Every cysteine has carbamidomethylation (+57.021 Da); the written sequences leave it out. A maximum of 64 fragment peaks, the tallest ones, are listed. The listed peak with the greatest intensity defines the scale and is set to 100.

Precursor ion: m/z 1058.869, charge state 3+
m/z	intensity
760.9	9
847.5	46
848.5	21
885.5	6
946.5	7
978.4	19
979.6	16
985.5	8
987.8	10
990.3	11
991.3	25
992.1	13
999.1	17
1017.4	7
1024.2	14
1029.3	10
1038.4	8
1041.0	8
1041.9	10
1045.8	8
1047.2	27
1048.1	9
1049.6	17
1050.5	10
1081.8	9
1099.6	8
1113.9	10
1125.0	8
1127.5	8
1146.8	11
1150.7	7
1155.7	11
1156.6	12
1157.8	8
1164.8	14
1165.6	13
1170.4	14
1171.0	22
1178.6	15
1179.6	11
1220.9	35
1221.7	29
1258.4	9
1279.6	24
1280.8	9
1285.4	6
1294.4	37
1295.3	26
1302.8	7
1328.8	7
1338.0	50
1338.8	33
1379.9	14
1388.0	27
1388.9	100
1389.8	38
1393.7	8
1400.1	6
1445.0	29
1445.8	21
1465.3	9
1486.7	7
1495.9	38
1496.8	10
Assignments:
* 847.5 = y7
* 978.4 = y8
* 1049.6 = y9
* 1178.6 = y10
* 1279.6 = y11
* 760.9 = y13(2+)
* 1170.4 = y20(2+)
* 1220.9 = y21(2+)
* 1294.4 = y22(2+)
* 1338.0 = y23(2+)
* 1445.0 = y25(2+)
* 999.1 = b18(2+)
* 1164.8 = b21(2+)
* 1328.8 = y23-H2O(2+)
* 1155.7 = b21-H2O(2+)
* 848.5 = y7+i
* 1050.5 = y9+i
* 1179.6 = y10+i
* 1280.8 = y11+i
Peptide call: GQTITSFTNAEEEFVKLTEAMPFLLETK
Estimated probability: 99%
PTMs: none; Backbone bonds with an ion: 11 of 27; Precursor neutral mass: 3173.585 Da; Residues the ladder does not order: G1-T3, I4-T5, N9-V15, K16-L17, P22-K28

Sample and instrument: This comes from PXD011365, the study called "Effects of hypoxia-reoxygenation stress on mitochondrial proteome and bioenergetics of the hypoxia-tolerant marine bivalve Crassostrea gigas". The origin of the sample is Magallana gigas. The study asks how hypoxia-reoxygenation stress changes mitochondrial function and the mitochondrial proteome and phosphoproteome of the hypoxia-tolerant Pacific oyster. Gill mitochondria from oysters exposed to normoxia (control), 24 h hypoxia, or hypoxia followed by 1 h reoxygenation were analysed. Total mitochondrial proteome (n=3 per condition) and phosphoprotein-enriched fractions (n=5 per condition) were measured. Enzyme used for proteolysis: trypsin. Fragment m/z values are accurate only to about 0.5.